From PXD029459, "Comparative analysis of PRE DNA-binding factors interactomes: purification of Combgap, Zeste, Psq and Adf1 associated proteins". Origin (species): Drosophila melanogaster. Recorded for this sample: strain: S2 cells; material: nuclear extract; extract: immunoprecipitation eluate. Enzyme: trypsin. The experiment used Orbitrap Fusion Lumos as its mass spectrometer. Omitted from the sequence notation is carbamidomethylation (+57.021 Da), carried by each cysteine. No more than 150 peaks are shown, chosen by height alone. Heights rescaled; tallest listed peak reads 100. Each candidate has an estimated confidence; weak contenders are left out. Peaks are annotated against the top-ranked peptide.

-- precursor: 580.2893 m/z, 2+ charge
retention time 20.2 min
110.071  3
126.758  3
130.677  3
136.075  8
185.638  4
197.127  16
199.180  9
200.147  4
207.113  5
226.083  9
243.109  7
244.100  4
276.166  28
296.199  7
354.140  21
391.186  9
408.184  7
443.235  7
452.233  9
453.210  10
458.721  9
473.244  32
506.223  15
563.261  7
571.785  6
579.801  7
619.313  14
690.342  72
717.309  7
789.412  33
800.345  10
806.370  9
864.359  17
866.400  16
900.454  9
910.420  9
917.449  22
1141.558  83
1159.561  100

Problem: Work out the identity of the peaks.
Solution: 226.083 -> b2-NH3 | 243.109 -> b2 | 276.166 -> y2 | 354.140 -> b3-NH3 | 452.233 -> b4-H2O | 453.210 -> b4-NH3 | 506.223 -> y4 | 619.313 -> y5 | 690.342 -> y6 | 789.412 -> y7 | 866.400 -> b8-H2O | 900.454 -> y8-NH3

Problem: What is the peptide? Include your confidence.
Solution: QNQVALDDTR [99%]

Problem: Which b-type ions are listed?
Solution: b2.

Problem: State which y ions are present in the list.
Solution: y2, y4, y5, y6 and y7.

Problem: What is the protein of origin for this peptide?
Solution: LD41464p (Dmel\CG17002, Q7JQT8), residues 63 to 72.